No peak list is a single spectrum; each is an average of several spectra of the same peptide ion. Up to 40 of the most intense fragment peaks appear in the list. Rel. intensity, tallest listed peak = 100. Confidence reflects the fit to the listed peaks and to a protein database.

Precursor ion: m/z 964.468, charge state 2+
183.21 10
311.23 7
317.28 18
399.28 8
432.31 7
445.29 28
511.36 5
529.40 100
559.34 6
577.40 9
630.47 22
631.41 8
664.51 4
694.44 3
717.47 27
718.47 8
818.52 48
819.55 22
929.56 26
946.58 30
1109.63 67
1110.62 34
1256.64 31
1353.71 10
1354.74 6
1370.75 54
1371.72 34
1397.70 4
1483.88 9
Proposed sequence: LEDSINFYQTSTPDVAK
Assignment confidence: firm
Molecular formula: C85H130N20O31; Bond coverage: 11 of 16; Order taken from the database: L1-S4, V15-K17
Interpreted peaks:
183.21 10 unassigned
311.23 7 unassigned
317.28 18 y3
399.28 8 unassigned
432.31 7 y4
445.29 28 b4
511.36 5 y5-H2O
529.40 100 y5
559.34 6 unassigned
577.40 9 unassigned
630.47 22 y6
631.41 8 y6 iso1
664.51 4 unassigned
694.44 3 unassigned
717.47 27 y7
718.47 8 y7 iso1
818.52 48 y8
819.55 22 unassigned
929.56 26 y9-NH3
946.58 30 y9
1109.63 67 y10
1110.62 34 unassigned
1256.64 31 y11
1353.71 10 y12-NH3
1354.74 6 y12-NH3 iso1
1370.75 54 y12
1371.72 34 y12 iso1
1397.70 4 unassigned
1483.88 9 y13

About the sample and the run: The specimen is from Zea mays. Fragmentation used: HCD. Low-resolution MS/MS; allow 0.5 m/z on fragment masses.